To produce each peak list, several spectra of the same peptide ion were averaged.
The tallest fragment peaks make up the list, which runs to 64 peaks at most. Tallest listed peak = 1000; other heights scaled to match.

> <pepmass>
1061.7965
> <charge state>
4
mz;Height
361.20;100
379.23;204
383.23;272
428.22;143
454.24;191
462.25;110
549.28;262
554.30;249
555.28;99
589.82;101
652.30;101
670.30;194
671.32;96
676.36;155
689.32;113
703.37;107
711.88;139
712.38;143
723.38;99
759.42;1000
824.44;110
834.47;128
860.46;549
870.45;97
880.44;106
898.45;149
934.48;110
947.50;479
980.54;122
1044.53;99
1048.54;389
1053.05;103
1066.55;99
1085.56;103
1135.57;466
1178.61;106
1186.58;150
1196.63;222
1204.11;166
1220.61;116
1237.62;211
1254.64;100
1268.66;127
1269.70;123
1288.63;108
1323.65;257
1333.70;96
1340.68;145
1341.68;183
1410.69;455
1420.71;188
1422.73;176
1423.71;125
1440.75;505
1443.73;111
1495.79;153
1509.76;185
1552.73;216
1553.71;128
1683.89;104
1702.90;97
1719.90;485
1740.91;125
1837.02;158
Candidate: MLPNN[Deamidated]KPTATTVTAPVTVPTASTTEPIVSSTSTSTPISTWR
Confidence: 0.50
Not ruled out: MLPN[Deamidated]NKPTATTVTAPVTVPTASTTEPIVSSTSTSTPISTWR (0.40)
The site of the modification is ambiguous.
Annotated peaks (best match):
y2	361.20
y3	462.25
y4	549.28
y6	759.42
y7	860.46
y8	947.50
y9	1048.54
y10	1135.57
y23++	1204.11
b25-NH3++	1254.64
y12	1323.65
y13	1410.69
b14-H2O	1423.71
y14	1509.76
y16	1719.90

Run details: Sample organism: Escherichia coli. The method of fragmentation was HCD.